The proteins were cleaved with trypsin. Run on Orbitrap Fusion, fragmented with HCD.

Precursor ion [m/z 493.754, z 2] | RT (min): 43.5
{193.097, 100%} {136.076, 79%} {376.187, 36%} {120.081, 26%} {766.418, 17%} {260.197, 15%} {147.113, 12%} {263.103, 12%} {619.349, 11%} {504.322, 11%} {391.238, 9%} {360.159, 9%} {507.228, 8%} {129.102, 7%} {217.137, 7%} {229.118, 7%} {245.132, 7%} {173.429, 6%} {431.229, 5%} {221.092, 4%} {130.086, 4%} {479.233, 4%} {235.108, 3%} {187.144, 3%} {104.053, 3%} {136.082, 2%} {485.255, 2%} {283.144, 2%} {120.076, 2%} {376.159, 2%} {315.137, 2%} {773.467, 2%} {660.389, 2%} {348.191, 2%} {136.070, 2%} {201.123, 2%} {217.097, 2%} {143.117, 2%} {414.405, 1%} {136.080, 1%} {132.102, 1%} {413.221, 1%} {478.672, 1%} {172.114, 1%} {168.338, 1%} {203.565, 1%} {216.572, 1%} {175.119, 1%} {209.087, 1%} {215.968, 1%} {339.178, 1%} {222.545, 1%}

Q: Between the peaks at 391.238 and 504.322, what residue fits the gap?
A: The step is 113.084; leucine or isoleucine (L/I) has residue mass 113.084 and matches it.

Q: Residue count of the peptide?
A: 8 amino acid residues.

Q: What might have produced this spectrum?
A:
* GYFDLMIK [high]

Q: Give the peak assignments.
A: 104.053: Imm-M | 120.081: Imm-F | 129.102: y1-H2O | 130.086: y1-NH3 | 136.076: Imm-Y | 147.113: y1 | 193.097: a2 | 201.123: int(DL-CO) | 217.137: int(LM-CO) | 221.092: b2 | 229.118: int(DL) | 235.108: int(FD-CO) | 245.132: int(LM) | 260.197: y2 | 263.103: int(FD) | 360.159: int(DLM) | 376.187: int(FDL) | 391.238: y3 | 504.322: y4 | 507.228: int(FDLM) | 619.349: y5 | 766.418: y6

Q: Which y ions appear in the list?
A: y1, y2, y3, y4, y5 and y6.

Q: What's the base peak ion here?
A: m/z 193.097 is due to a2, that is, the first 2 residues (GY), charge 1+, minus CO.